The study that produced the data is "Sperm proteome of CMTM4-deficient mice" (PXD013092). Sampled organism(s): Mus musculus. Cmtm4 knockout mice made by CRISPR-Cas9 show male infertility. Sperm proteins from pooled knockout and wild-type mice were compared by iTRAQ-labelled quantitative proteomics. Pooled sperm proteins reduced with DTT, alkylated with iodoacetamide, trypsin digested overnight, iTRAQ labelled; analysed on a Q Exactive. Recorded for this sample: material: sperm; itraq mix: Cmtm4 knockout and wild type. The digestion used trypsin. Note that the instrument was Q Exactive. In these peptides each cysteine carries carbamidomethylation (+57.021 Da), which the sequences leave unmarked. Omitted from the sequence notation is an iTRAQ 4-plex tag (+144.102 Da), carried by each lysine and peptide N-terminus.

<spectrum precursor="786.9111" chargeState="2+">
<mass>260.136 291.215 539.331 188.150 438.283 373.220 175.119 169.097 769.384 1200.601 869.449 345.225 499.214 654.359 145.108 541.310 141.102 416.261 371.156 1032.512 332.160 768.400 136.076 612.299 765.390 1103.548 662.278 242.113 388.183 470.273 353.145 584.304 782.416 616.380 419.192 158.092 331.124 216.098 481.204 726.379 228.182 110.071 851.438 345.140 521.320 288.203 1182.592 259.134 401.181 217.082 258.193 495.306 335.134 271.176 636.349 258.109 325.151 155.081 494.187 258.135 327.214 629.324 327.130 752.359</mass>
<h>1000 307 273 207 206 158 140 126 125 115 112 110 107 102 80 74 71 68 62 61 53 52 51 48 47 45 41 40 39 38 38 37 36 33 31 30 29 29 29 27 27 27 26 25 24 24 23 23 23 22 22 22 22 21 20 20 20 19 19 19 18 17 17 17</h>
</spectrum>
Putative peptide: DIPAYSQDTFK [99%]
Formula: C66[13C]6H109N15[15N]2O22; Share of listed intensity explained: 70%; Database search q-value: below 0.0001
Peak labels: b1 260.14, y1 291.22, y3 539.33, y2 438.28, b2 373.22, PA internal 169.10, y9 1200.60, y6 869.45, a2 345.23, y4 654.36, cleaved tag 145.11, b4 541.31, PA-CO internal 141.10, y7 1032.51, PAY internal 332.16, Y immonium 136.08, y5-NH3 765.39, y8 1103.55, PAYSQD internal 662.28, b3 470.27, y5 782.42, PAYS internal 419.19, SQD internal 331.12, SQ internal 216.10, y6-H2O 851.44, QDT internal 345.14, y3-H2O 521.32, y9-H2O 1182.59, DT internal 217.08, y4-H2O 636.35, YSQD internal 494.19, QDT-H2O internal 327.13